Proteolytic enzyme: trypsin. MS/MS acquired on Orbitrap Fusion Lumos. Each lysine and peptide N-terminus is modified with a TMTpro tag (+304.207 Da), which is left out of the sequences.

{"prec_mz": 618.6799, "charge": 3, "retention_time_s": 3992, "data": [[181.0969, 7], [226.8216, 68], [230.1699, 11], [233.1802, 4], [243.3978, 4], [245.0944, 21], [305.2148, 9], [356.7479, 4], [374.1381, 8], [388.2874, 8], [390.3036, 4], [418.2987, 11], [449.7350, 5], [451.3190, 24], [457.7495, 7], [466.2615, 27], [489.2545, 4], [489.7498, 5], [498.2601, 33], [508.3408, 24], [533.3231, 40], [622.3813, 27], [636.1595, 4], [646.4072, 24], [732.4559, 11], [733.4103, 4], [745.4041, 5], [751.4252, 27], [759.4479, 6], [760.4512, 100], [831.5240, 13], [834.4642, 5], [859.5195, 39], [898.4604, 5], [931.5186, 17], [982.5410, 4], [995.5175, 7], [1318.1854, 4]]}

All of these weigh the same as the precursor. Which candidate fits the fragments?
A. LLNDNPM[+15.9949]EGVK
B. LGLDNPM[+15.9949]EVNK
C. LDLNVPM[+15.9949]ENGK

The peptide is LDLNVPM[+15.9949]ENGK (C).

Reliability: 99%
Peak labels: [(245.0944, "int(PM[+15.9949])"), (305.2148, "tag ion"), (374.1381, "int(PM[+15.9949]E)"), (390.3036, "a1"), (418.2987, "b1"), (449.7350, "y5++"), (451.3190, "y1"), (466.2615, "y6-CH4SO++"), (489.2545, "y6-H2O++"), (489.7498, "y6-NH3++"), (498.2601, "y6++"), (508.3408, "y2"), (533.3231, "b2"), (622.3813, "y3"), (646.4072, "b3"), (732.4559, "a4"), (733.4103, "y4-H2O"), (751.4252, "y4"), (760.4512, "b4"), (831.5240, "a5"), (834.4642, "y5-CH4SO"), (859.5195, "b5"), (898.4604, "y5"), (931.5186, "y6-CH4SO"), (995.5175, "y6")]